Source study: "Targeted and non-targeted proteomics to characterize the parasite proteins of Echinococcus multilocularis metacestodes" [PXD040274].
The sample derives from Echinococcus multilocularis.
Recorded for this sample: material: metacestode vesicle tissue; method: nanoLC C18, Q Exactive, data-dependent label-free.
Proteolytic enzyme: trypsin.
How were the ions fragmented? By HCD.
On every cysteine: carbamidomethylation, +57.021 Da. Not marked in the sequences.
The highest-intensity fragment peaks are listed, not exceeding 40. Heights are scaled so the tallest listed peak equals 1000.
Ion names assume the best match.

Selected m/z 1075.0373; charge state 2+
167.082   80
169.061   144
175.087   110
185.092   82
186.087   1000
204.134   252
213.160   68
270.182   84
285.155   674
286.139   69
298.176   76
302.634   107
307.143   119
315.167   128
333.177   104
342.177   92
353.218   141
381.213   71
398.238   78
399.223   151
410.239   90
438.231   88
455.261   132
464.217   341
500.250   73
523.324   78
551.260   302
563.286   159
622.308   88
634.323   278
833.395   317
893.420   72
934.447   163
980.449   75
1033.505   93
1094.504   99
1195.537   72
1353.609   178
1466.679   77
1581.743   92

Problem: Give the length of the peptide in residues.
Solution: Peptide length = 21 residues.

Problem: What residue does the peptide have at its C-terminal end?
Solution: That is lysine (K).

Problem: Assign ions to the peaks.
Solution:
169.061 → b2-NH3
186.087 → b2
204.134 → y2
213.160 → internal-VI
270.182 → internal-VIG
285.155 → b3
286.139 → internal-GID
315.167 → y3-H2O
333.177 → y3
381.213 → b4-NH3
398.238 → b4
399.223 → internal-IGID
438.231 → b5-NH3
455.261 → b5
464.217 → y4
563.286 → y5
634.323 → y6
893.420 → y8
980.449 → y9
1094.504 → y10
1195.537 → y11
1353.609 → y13
1466.679 → y14

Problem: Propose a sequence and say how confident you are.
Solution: GQVIGIDLGTTNSCVAVMEGK
Chance of being right: 99%

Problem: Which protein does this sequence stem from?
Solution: Heat shock protein 70 (EmuJ_001065400, A0A068YL31), residues 30 to 50.

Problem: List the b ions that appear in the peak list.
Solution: b2, b3, b4 and b5.

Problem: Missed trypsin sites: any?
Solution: No.

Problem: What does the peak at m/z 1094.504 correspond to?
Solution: At m/z 1094.504 the ion is y10, which denotes the last 10 residues (NSCVAVMEGK), charge 1+.